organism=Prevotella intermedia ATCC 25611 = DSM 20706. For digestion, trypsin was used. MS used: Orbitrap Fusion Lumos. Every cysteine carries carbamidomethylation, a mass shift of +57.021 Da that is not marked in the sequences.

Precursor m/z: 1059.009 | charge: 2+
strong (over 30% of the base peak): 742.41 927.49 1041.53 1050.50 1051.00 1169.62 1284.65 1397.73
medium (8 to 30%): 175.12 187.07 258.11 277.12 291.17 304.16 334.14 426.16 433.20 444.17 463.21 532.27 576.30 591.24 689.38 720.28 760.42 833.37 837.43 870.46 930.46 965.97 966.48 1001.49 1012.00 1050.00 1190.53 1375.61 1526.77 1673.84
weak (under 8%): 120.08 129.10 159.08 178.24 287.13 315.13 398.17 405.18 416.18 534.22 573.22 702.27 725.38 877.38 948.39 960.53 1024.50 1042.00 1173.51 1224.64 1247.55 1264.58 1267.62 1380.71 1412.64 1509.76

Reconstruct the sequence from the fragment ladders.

The 2+ precursor at m/z 1059.009 corresponds to a neutral mass of 2116.003 Da.

The y ladder begins at 19.018 (water plus a proton) and is read from the C-terminus:
y1 175.12: +156.10 = R
y2 304.16: +129.04 = E
y3 433.20: +129.04 = E
y4 532.27: +99.07 = V
y6 742.41: +210.14 = a gap that may be L/I + P (this step gives no order)
y7 870.46: +128.05 = Q
y8 927.49: +57.03 = G
y9 1041.53: +114.04 = N
y10 1169.62: +128.09 = K
y11 1284.65: +115.03 = D
y12 1397.73: +113.08 = L/I
y13 1526.77: +129.04 = E
y14 1673.84: +147.07 = F
The last y ion falls 443.17 short of MH+, which corresponds to residues left unassigned

From the N-terminus, the b series, with one proton (1.007) as its origin:
b? 187.07: +186.06 = a gap that may be W, or A + D, or E + G (this step gives no order)
b? 258.11: +71.04 = A
b? 315.13: +57.02 = G
b? 444.17: +129.04 = E
b? 591.24: +147.07 = F
b? 720.28: +129.04 = E
b? 833.37: +113.09 = L/I
b? 948.39: +115.02 = D
b? 1190.53: +242.14 = a gap that may be E + L/I, or K + N (this step gives no order)
b? 1247.55: +57.02 = G
b? 1375.61: +128.06 = Q

Putting the steps together: [186.06]AGEFELDKNGQ[210.14]VEER. This is not a full sequence. L = Leu or Ile.

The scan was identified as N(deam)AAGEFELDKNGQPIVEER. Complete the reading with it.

N(deam)A accounts for the 186.06 gap (calc. 186.064).
PI accounts for the 210.14 gap (calc. 210.137).
The peptide's calculated mass is 2116.007 Da.

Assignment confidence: high, 99%
Explained peaks: 175.12 y1 | 304.16 y2 | 433.20 y3 | 532.27 y4 | 742.41 y6 | 870.46 y7 | 927.49 y8 | 1041.53 y9 | 1169.62 y10 | 1284.65 y11 | 1397.73 y12 | 1526.77 y13 | 1673.84 y14 | 837.43 y14^2 | 930.46 y16^2 | 965.97 y17^2 | 1001.49 y18^2 | 187.07 b2 | 258.11 b3 | 315.13 b4 | 444.17 b5 | 591.24 b6 | 720.28 b7 | 833.37 b8 | 948.39 b9 | 1190.53 b11 | 1247.55 b12 | 1375.61 b13 | 287.13 y2-17 | 416.18 y3-17 | 725.38 y6-17 | 1024.50 y9-17 | 1267.62 y11-17 | 1380.71 y12-17 | 1509.76 y13-17 | 426.16 b5-18 | 573.22 b6-18 | 702.27 b7-18 | 1173.51 b11-17 | 159.08 a2 | 1050.00 precursor-18^2 | 1050.50 precursor-17^2 | 277.12 int. EF | 334.14 int. GEF | 405.18 int. AGEF | 120.08 Imm-F | 966.48 y17^2+i | 1051.00 precursor-17^2+i